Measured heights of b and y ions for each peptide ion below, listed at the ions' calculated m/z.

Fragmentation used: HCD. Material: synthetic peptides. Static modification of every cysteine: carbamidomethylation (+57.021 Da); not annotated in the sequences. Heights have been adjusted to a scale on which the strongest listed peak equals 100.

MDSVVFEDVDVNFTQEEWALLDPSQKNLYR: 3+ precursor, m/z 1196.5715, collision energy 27
[175.119, 10] "y(1)"
[247.075, 16] "b(2)"
[334.107, 38] "b(3)"
[338.182, 3] "y(2)"
[347.206, 3] "y(5)^2"
[433.175, 45] "b(4)"
[503.277, 13] "y(8)^2"
[532.244, 32] "b(5)"
[560.791, 4] "y(9)^2"
[565.309, 5] "y(4)"
[617.333, 2] "y(10)^2"
[673.875, 3] "y(11)^2"
[679.312, 9] "b(6)"
[693.404, 3] "y(5)"
[709.394, 4] "y(12)^2"
[808.355, 7] "b(7)"
[923.382, 7] "b(8)"
[931.476, 2] "y(15)^2"
[995.505, 3] "y(16)^2"
[1005.548, 100] "y(8)"
[1022.450, 5] "b(9)"
[1046.029, 10] "y(17)^2"
[1119.563, 10] "y(18)^2"
[1120.575, 35] "y(9)"
[1137.477, 5] "b(10)"
[1176.585, 35] "y(19)^2"
[1226.119, 20] "y(20)^2"
[1233.659, 8] "y(10)"
[1236.545, 2] "b(11)"
[1283.632, 33] "y(21)^2"
[1333.167, 17] "y(22)^2"
[1346.743, 9] "y(11)"
[1390.680, 25] "y(23)^2"
[1417.780, 8] "y(12)"
[1455.201, 26] "y(24)^2"
[1497.657, 2] "b(13)"
[1512.203, 2] "b(26)^2"
[1528.735, 41] "y(25)^2"
[1578.270, 18] "y(26)^2"
[1603.859, 4] "y(13)"
[1861.944, 2] "y(15)"

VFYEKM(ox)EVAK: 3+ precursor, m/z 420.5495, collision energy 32
[147.113, 100] "y(1)"
[218.150, 81] "y(2)"
[247.144, 36] "b(2)"
[317.218, 27] "y(3)"
[361.199, 21] "y(6)^2"
[425.721, 23] "y(7)^2"
[446.261, 26] "y(4)"
[507.252, 99] "y(8)^2"
[580.786, 45] "y(9)^2"
[593.296, 48] "y(5)"
[667.345, 36] "b(5)"
[721.391, 75] "y(6)"
[850.434, 67] "y(7)"
[943.423, 7] "b(7)"
[1013.497, 9] "y(8)"

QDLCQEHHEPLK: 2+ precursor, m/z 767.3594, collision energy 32
[147.113, 30] "y(1)"
[244.093, 29] "b(2)"
[260.197, 16] "y(2)"
[357.177, 14] "b(3)"
[357.250, 100] "y(3)"
[486.292, 15] "y(4)"
[589.275, 26] "y(9)^2"
[623.351, 15] "y(5)"
[645.817, 28] "y(10)^2"
[703.330, 13] "y(11)^2"
[760.410, 23] "y(6)"
[889.453, 20] "y(7)"
[1017.511, 11] "y(8)"
[1048.427, 8] "b(8)"

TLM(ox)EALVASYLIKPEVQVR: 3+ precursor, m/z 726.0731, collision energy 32
[175.119, 8] "y(1)"
[215.139, 20] "b(2)"
[274.187, 1] "y(2)"
[362.174, 8] "b(3)"
[364.208, 4] "y(6)^2"
[402.246, 3] "y(3)"
[428.256, 9] "y(7)^2"
[484.798, 1] "y(8)^2"
[491.217, 4] "b(4)"
[501.314, 7] "y(4)"
[541.340, 4] "y(9)^2"
[562.254, 6] "b(5)"
[622.872, 4] "y(10)^2"
[630.357, 3] "y(5)"
[666.388, 14] "y(11)^2"
[675.338, 3] "b(6)"
[701.906, 33] "y(12)^2"
[727.410, 100] "y(6)"
[751.440, 39] "y(13)^2"
[774.407, 2] "b(7)"
[807.983, 36] "y(14)^2"
[843.501, 32] "y(15)^2"
[855.505, 47] "y(7)"
[908.022, 28] "y(16)^2"
[932.476, 2] "b(9)"
[968.589, 31] "y(8)"
[981.540, 18] "y(17)^2"
[1081.673, 17] "y(9)"
[1244.736, 8] "y(10)"
[1331.768, 12] "y(11)"
[1402.805, 15] "y(12)"
[1501.874, 5] "y(13)"
[1614.958, 1] "y(14)"

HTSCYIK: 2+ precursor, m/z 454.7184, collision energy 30
[147.113, 100] "y(1)"
[239.114, 42] "b(2)"
[243.592, 5] "b(4)^2"
[260.197, 24] "y(2)"
[423.260, 7] "y(3)"
[486.177, 55] "b(4)"
[670.323, 45] "y(5)"
[762.324, 22] "b(6)"
[771.371, 87] "y(6)"

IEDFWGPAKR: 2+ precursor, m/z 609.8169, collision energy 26
[175.119, 13] "y(1)"
[243.134, 38] "b(2)"
[303.214, 3] "y(2)"
[357.706, 5] "y(6)^2"
[358.161, 47] "b(3)"
[374.251, 1] "y(3)"
[431.240, 32] "y(7)^2"
[471.304, 24] "y(4)"
[488.754, 57] "y(8)^2"
[505.229, 17] "b(4)"
[528.325, 100] "y(5)"
[553.275, 44] "y(9)^2"
[691.309, 10] "b(5)"
[714.405, 72] "y(6)"
[748.330, 5] "b(6)"
[861.473, 25] "y(7)"
[976.500, 66] "y(8)"
[1044.515, 1] "b(9)"
[1105.542, 15] "y(9)"

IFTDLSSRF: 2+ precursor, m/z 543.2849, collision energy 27
[166.086, 1] "y(1)"
[261.160, 30] "b(2)"
[305.171, 1] "y(5)^2"
[322.187, 1] "y(2)"
[362.207, 4] "b(3)"
[409.219, 4] "y(3)"
[413.209, 3] "y(7)^2"
[460.745, 2] "b(8)^2"
[477.234, 4] "b(4)"
[486.743, 4] "y(8)^2"
[496.251, 20] "y(4)"
[590.318, 1] "b(5)"
[609.336, 17] "y(5)"
[677.350, 1] "b(6)"
[724.362, 21] "y(6)"
[825.410, 100] "y(7)"
[920.484, 1] "b(8)"
[972.479, 21] "y(8)"

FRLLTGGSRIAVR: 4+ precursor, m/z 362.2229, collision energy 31
[175.119, 45] "y(1)"
[274.187, 3] "y(2)"
[304.177, 31] "b(2)"
[316.200, 2] "b(5)^2"
[345.224, 11] "y(3)"
[351.224, 6] "y(6)^2"
[379.735, 23] "y(7)^2"
[408.246, 100] "y(8)^2"
[417.261, 26] "b(3)"
[433.605, 5] "y(12)^3"
[458.309, 5] "y(4)"
[458.770, 58] "y(9)^2"
[515.312, 3] "y(10)^2"
[530.345, 16] "b(4)"

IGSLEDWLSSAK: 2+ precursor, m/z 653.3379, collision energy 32
[147.113, 7] "y(1)"
[171.113, 40] "b(2)"
[218.150, 6] "y(2)"
[258.145, 35] "b(3)"
[305.182, 15] "y(3)"
[371.229, 3] "b(4)"
[392.214, 43] "y(4)"
[500.271, 2] "b(5)"
[505.298, 22] "y(5)"
[524.769, 3] "y(9)^2"
[615.298, 3] "b(6)"
[691.377, 36] "y(6)"
[801.378, 5] "b(7)"
[806.404, 60] "y(7)"
[914.462, 1] "b(8)"
[935.447, 100] "y(8)"
[1048.531, 25] "y(9)"
[1135.563, 36] "y(10)"
[1192.584, 93] "y(11)"

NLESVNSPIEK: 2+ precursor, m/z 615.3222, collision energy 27
[147.113, 6] "y(1)"
[228.134, 65] "b(2)"
[276.155, 5] "y(2)"
[357.177, 38] "b(3)"
[389.239, 1] "y(3)"
[437.237, 1] "y(8)^2"
[444.209, 6] "b(4)"
[486.292, 20] "y(4)"
[501.759, 3] "y(9)^2"
[543.277, 1] "b(5)"
[558.301, 3] "y(10)^2"
[573.324, 15] "y(5)"
[657.320, 1] "b(6)"
[687.367, 42] "y(6)"
[744.352, 2] "b(7)"
[786.436, 20] "y(7)"
[873.468, 79] "y(8)"
[954.489, 1] "b(9)"
[1002.510, 100] "y(9)"
[1083.532, 1] "b(10)"

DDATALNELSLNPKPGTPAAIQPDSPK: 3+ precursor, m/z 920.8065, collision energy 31
[147.113, 5] "y(1)"
[231.061, 81] "b(2)"
[244.166, 37] "y(2)"
[302.098, 73] "b(3)"
[331.198, 41] "y(3)"
[403.146, 42] "b(4)"
[428.232, 4] "y(8)^2"
[474.183, 39] "b(5)"
[512.277, 17] "y(10)^2"
[543.277, 100] "y(5)"
[562.801, 2] "y(11)^2"
[587.267, 18] "b(6)"
[639.838, 16] "y(13)^2"
[671.336, 25] "y(6)"
[701.310, 3] "b(7)"
[703.886, 11] "y(14)^2"
[752.412, 28] "y(15)^2"
[784.420, 14] "y(7)"
[809.433, 16] "y(16)^2"
[830.353, 13] "b(8)"
[855.457, 15] "y(8)"
[865.975, 5] "y(17)^2"
[909.491, 23] "y(18)^2"
[926.494, 6] "y(9)"
[943.437, 2] "b(9)"
[966.033, 17] "y(19)^2"
[1023.547, 35] "y(10)"
[1030.555, 11] "y(20)^2"
[1087.576, 28] "y(21)^2"
[1124.595, 3] "y(11)"
[1179.637, 13] "y(23)^2"
[1181.616, 13] "y(12)"
[1230.161, 6] "y(24)^2"
[1278.669, 92] "y(13)"
[1406.764, 3] "y(14)"
[1503.817, 26] "y(15)"
[1617.859, 5] "y(16)"